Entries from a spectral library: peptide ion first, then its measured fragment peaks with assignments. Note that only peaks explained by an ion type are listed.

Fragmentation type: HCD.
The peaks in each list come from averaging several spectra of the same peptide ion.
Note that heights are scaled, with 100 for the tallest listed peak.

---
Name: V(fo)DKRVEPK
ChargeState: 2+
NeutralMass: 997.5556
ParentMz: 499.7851
mz: [147.113,226.155,244.166,378.742,490.779,513.317,527.299,628.380,727.409,755.404]
ab: [18.6,34.6,100.0,45.9,33.0,46.7,10.0,9.9,25.5,72.1]
label: ["y1","y2-18","y2","y6^2","precursor-18^2","internal KRVE","b4","y5","a6","b6"]
Confidence: high

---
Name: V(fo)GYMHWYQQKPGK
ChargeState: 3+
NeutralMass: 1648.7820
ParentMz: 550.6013
mz: [159.091,204.133,269.105,292.127,301.185,320.159,324.142,348.154,429.278,455.183,508.247,508.577,517.775,544.594,544.929,557.336,586.304,616.247,618.246,651.821,685.398,733.354,761.855,762.368,802.329,848.462,849.453,1034.537,1035.542]
ab: [9.0,6.1,26.4,7.2,64.6,28.7,5.5,30.5,9.5,13.6,52.1,58.8,25.0,35.9,100.0,26.7,46.3,9.0,7.1,41.6,11.1,12.1,39.0,62.3,11.8,10.8,9.6,11.3,11.5]
label: ["imm. W","y2","internal MH","internal YQ","y3","a3","internal HW","b3","y4","internal MHW","y12^3","y12^3 13C","y8^2","precursor-18^3","precursor-17^3","y5","y9^2","b5","internal YMHW","y10^2","y6","y11^2","y12^2","y12^2 13C","b6","y7","y7 13C","y8","y8 13C"]
Confidence: high

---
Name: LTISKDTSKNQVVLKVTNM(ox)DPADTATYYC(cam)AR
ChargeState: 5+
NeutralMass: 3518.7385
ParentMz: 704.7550
mz: [169.097,175.118,187.143,199.070,215.138,216.135,217.081,237.122,246.155,265.117,284.123,310.210,366.659,385.169,389.159,406.185,408.181,417.181,443.697,494.218,569.248,608.828,636.272,658.367,699.375,707.895,708.397,732.310,744.733,745.067,800.760,801.097,833.356,839.105,839.439,846.449,872.791,886.378,904.394,974.550,987.433,988.444,1116.594,1117.095,1200.632]
ab: [3.3,6.7,13.5,6.5,11.7,4.1,4.3,21.5,6.0,6.5,17.2,5.5,8.0,4.4,4.0,31.7,4.5,7.6,4.4,4.7,100.0,4.7,4.9,8.8,3.3,5.8,6.6,55.5,16.5,28.2,5.2,8.9,61.0,16.3,29.7,4.4,4.8,7.0,6.5,3.4,5.2,5.9,7.3,14.8,4.0]
label: ["internal PA","y1","a2","internal DT-18","b2","internal SK","internal DT","internal TY-28","y2","internal TY","internal DPA","b3-18","y5^2","internal PADT","y3-17","y3","y6-18^2","y6^2","y7-18^2","y8-18^2","y4","b11^2","y11-17^2","b6","b13-17^2","b13^2","b13^2 13C","y5","b20^3","b20^3 13C","b22^3","b22^3 13C","y6","b23^3","b23^3 13C","b8","b24^3","y7-18","y7","b9","y8-18","y8-18 13C","b20^2","b20^2 13C","b22^2"]
Confidence: high

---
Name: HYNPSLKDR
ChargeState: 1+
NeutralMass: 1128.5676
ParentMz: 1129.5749
mz: [175.118,212.102,280.164,290.146,298.174,301.127,415.172,531.325,599.256,684.342,694.330,698.382,712.345,715.410,812.421,829.454,840.441,937.453,938.444,955.460,992.510,1111.565,1112.547]
ab: [38.7,3.4,3.1,4.2,2.8,19.2,30.4,3.9,4.1,10.8,5.7,27.7,21.6,25.7,30.1,13.3,21.9,46.1,12.6,96.5,4.8,59.6,100.0]
label: ["y1","internal NP","internal PSL-18","y2","internal PSL","b2","b3","y4","b5","a6","b6-18","y6-17","b6","y6","y7-17","y7","b7","b8-18","b8-17","b8","y8","precursor-18","precursor-17"]
Confidence: high